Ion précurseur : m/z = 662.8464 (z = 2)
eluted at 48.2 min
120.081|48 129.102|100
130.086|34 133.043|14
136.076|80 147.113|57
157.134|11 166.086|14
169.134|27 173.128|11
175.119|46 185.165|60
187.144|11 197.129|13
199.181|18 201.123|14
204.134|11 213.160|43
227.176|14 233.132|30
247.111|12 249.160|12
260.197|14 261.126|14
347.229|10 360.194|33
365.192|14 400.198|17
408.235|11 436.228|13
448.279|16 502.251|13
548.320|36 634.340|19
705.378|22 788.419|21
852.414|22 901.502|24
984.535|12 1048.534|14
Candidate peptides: {"IVM[+15.9949]IM[+15.9949]AGETSIK": "99%"}
Formula: C56H101N13O19S2 | Calculated monoisotopic mass: 1323.6778 Da | Precursor error: +0.3 ppm | Matched intensity: 49% | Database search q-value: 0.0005 | Taxon: Treponema denticola | Neutral mass: 1323.678 Da
What each peak is: 129.102 (y1-H2O+); 130.086 (y1-NH3+); 147.113 (y1+); 185.165 (a2+); 213.160 (b2+); 260.197 (y2+); 347.229 (y3+); 360.194 (b3+); 448.279 (y4+); 634.340 (y6+); 705.378 (y7+); 788.419 (y8-CH4SO+); 852.414 (y8+); 901.502 (y9-CH4SO+); 1048.534 (y10-CH4SO+)

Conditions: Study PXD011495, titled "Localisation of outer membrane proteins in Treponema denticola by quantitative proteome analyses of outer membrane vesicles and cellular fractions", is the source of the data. The specimen is from Treponema denticola ATCC 35405. Label-free proteomics of Treponema denticola outer membrane vesicles and cellular fractions to localise outer membrane proteins and lipoproteins. Whole cell samples are compared with other fractions across replicates. Sample details: strain: ATCC 35405. The digest was prepared with trypsin. Instrument of acquisition: Q Exactive.